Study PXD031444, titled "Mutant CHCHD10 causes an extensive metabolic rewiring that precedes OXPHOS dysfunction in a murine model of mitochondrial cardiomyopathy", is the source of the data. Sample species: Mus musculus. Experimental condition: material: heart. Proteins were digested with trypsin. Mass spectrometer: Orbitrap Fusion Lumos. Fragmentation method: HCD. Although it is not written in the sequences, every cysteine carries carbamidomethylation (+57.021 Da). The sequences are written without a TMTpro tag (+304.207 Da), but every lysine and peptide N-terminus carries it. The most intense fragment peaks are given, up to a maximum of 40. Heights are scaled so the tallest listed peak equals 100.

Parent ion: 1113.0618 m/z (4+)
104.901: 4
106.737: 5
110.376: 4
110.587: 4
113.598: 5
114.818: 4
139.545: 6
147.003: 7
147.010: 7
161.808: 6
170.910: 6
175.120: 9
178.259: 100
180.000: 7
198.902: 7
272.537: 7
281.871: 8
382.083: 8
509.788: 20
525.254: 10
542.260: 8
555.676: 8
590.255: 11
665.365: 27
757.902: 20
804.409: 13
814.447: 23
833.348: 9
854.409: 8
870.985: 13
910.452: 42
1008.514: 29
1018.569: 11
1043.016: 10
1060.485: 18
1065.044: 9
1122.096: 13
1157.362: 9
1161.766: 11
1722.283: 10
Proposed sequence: IMRPTDVPDQGLLCDLLWSDPDKDVQGWGENDR - 90%
Molecular formula: C181[13C]14H304N48[15N]4O62S2
Monoisotopic mass: 4448.2026 Da
Precursor error: +3.5 ppm
Explained intensity: 48%
Bonds covered: 13 of 32
Source protein: Serine/threonine-protein phosphatase PP1-alpha catalytic subunit (Ppp1ca, P62137)
Measured neutral mass: 4448.218 Da
Peaks accounted for: 175.120 -> y1, 509.788 -> b6^2+, 590.255 -> y5, 665.365 -> b9^2+, 757.902 -> b11^2+, 804.409 -> y11^2+, 814.447 -> b12^2+, 833.348 -> y7, 870.985 -> b13^2+, 910.452 -> y13^2+, 1008.514 -> b15^2+, 1018.569 -> b6, 1060.485 -> y9, 1065.044 -> b16^2+